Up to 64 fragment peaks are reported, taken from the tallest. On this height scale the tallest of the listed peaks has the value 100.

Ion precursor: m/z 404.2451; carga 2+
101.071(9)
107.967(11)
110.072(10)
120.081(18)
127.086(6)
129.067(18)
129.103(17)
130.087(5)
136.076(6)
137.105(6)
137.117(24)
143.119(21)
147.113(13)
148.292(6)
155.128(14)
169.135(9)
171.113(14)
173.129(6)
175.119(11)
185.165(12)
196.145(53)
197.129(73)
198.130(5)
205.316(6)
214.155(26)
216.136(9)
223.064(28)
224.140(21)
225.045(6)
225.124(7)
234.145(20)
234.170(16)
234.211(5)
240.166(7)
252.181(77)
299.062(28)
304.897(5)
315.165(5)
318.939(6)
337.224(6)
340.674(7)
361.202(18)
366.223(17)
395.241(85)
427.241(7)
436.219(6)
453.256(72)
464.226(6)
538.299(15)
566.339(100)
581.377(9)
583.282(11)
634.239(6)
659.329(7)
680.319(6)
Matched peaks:
| m/z | ion |
|---|---|
| 155.128 | y1 |
| 252.181 | y2 |
| 366.223 | y3 |
| 453.256 | y4 |
| 566.339 | y5 |
| 137.117 | y1-H2O |
| 234.170 | y2-H2O |
| 224.140 | b2-H2O |
| 225.124 | b2-NH3 |
| 337.224 | b3-H2O |
| 538.299 | b5-H2O |
| 101.071 | a1 |
| 214.155 | a2 |
| 395.241 | parent-H2O^2 |
| 315.165 | int. LSN |
Best match: QILSNPK(+8) (99%)
Mods: a heavy SILAC label on K7; Elemental formula: C29[13C]6H62N8[15N]2O11; Mass error: +1.8 ppm; Backbone bonds with an ion: 5 of 6; Protein match: N-alpha-acetyltransferase 15, NatA auxiliary subunit (NAA15, Q9BXJ9); Taxon: Homo sapiens; Neutral mass: 806.476 Da; Residues whose order the peaks leave open: Q1-I2

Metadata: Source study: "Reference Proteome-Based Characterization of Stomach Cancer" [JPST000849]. Sample from Homo sapiens. Sample details: strain: MKN-74; material: cells; health: stomach cancer; fraction: fraction 7. The proteins had been digested by trypsin. The measurements used Q Exactive as the mass spectrometer and HCD for fragmentation.